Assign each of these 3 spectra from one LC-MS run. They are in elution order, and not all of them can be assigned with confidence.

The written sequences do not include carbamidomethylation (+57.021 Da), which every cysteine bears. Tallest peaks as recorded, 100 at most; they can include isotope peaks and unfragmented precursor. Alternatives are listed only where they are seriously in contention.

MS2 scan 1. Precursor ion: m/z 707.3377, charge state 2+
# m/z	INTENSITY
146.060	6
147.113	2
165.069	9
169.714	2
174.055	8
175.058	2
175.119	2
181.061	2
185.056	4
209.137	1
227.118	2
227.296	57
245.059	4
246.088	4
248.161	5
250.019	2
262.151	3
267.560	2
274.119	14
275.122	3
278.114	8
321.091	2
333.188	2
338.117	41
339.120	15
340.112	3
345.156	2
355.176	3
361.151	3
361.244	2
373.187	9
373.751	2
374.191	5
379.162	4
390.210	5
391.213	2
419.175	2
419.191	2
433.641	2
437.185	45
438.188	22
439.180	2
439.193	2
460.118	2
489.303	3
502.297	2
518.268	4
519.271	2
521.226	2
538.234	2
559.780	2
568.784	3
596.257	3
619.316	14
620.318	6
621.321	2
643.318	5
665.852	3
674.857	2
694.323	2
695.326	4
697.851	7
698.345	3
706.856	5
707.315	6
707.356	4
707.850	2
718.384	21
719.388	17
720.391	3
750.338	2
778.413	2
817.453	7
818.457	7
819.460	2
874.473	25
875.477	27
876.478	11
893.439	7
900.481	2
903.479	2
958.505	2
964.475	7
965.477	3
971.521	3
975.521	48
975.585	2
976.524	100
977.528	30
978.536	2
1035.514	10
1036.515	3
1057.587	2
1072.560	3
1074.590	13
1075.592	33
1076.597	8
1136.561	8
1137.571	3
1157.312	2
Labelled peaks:
ion	m/z
y1	147.11
y2	248.16
b2	278.11
b3-H2O	361.15
y3	361.24
b3	379.16
y4	489.30
y11-H2O++	559.78
y11++	568.78
y7	778.41
y8	893.44
y9-CH4SO	900.48
y9	964.48
y9 isotope	965.48
y10-CH4SO	971.52
y10	1035.51
y10 isotope	1036.52
y11-CH4SO	1072.56
y11	1136.56
y11 isotope	1137.57
First choice: SW[Trp->Kynurenin]TAADM[Oxidation]AAQITK [40%] / other [60%]

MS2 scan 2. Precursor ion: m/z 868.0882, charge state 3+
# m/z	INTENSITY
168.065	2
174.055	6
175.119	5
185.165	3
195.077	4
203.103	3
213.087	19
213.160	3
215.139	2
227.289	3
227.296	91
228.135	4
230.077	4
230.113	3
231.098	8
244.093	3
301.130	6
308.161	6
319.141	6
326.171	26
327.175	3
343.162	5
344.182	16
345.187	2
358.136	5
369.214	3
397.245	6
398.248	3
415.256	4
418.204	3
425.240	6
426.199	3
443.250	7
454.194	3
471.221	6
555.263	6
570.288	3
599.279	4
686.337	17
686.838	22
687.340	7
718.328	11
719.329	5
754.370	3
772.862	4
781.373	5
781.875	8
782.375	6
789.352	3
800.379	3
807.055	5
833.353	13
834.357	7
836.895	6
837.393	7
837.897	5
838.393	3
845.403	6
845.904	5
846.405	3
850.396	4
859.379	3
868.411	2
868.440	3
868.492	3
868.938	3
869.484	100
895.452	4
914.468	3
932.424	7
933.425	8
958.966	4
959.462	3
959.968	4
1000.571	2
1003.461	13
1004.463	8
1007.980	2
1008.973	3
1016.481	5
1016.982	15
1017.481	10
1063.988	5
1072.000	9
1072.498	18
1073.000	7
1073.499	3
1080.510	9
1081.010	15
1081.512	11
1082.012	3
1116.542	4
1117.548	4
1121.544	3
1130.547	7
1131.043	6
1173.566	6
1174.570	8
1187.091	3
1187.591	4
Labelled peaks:
ion	m/z
y1	175.12
a2	203.10
b2-H2O	213.09
b2	231.10
b3-H2O	326.17
b3-H2O isotope	327.18
internal VQD	343.16
b3	344.18
b3 isotope	345.19
internal QDN	358.14
internal PTGL	369.21
a4	415.26
y3	418.20
b4-H2O	425.24
b4	443.25
internal QDNI	471.22
y4	555.26
b6	686.34
b6 isotope	687.34
y5	718.33
y5 isotope	719.33
y13-NH3++	772.86
y13++	781.37
y13++ isotope	781.88
y13++ 2nd isotope	782.38
b7	800.38
y6	833.35
y6 isotope	834.36
y14-NH3++	836.90
y14-NH3++ isotope	837.39
y14-NH3++ 2nd isotope	837.90
y14-NH3++ 3rd isotope	838.39
y14++	845.40
y14++ isotope	845.90
y14++ 2nd isotope	846.41
b8-H2O	895.45
y7	932.42
y7 isotope	933.43
y16++	958.97
y16++ isotope	959.46
y16++ 2nd isotope	959.97
y8	1003.46
y8 isotope	1004.46
y17++	1016.48
y18-NH3++	1072.00
y18-NH3++ isotope	1072.50
y18-NH3++ 2nd isotope	1073.00
y18-NH3++ 3rd isotope	1073.50
y18++	1080.51
y18++ isotope	1081.01
y18++ 2nd isotope	1081.51
y18++ 3rd isotope	1082.01
y9	1116.54
y9 isotope	1117.55
y10	1173.57
y10 isotope	1174.57
First choice: ETLVQDNIQW[Trp->Kynurenin]PTGLAVDYHNER [85%] / other [15%]
Molecular formula: C113H172N32O39
Calculated monoisotopic mass: 2601.2459 Da
Intensity explained: 51%
Source protein: Prolow-density lipoprotein receptor-related protein 1 (LRP1, Q07954)
Location: 4037-4058
Species: Homo sapiens

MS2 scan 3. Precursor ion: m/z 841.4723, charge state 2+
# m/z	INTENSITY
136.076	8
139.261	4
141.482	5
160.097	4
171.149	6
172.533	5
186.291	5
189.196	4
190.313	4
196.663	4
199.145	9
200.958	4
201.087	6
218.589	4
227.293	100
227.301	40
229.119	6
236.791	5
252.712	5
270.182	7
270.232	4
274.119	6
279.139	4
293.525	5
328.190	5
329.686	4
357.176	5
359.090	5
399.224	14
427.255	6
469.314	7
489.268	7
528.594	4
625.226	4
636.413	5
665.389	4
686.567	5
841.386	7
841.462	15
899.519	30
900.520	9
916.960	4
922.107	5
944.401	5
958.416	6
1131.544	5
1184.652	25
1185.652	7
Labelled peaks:
ion	m/z
a2	171.15
b2	199.15
b3	270.18
internal AEVG	357.18
b4	399.22
y4	489.27
y8	899.52
y8 isotope	900.52
y11	1184.65
y11 isotope	1185.65
First choice: VVAEVGDIPTVLVQN[Deamidated]K [65%] / VVAEVGDIPTVLVQ[Deamidated]NK [20%] / other [15%]
These differ only in where the modification sits.
Source protein: Ras-related protein Rab-23 (RAB23, Q9ULC3)
Location: 107-122
Species: Homo sapiens

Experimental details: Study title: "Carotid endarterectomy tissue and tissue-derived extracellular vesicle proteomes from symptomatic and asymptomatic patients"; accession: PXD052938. Species of origin: Homo sapiens. Enzymatic digestion was performed using trypsin. Instrument and fragmentation method: Orbitrap Exploris 480, HCD.